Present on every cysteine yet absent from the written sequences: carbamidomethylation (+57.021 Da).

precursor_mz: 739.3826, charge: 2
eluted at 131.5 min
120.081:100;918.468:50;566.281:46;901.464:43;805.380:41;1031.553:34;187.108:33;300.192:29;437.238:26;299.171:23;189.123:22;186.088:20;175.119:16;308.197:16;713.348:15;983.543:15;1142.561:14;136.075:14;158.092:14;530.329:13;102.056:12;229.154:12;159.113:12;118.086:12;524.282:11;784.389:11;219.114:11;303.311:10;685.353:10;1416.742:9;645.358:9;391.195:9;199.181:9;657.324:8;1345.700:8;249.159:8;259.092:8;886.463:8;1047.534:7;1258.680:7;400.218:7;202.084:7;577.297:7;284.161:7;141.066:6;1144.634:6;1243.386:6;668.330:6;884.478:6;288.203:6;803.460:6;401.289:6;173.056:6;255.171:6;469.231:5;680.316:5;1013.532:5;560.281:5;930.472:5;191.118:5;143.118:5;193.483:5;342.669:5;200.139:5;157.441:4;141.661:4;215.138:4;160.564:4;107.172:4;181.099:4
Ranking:
1. SVLYNPPIEEFAV (prob. 99%)
Modifications: none | Calculated monoisotopic mass: 1476.7500 Da | Explained intensity: 46% | Bond coverage: 8 of 12 | Cleavage: one end was not made by the enzyme
What each peak is: 102.056 is imm E, 118.086 is y(1), 120.081 is imm F, 136.075 is imm Y, 159.113 is a(2), 187.108 is b(2), 189.123 is y(2), 300.192 is b(3), 308.197 is int. PPI, 391.195 is int. LYN, 437.238 is int. PPIE, 469.231 is int. PIEE, 566.281 is int. PPIEE, 577.297 is b(5), 657.324 is b(6)-NH3, 713.348 is int. PPIEEF, 884.478 is b(8), 901.464 is y(8), 1013.532 is b(9), 1142.561 is b(10)

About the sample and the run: The sample was digested using trypsin. Fragmentation was done with HCD.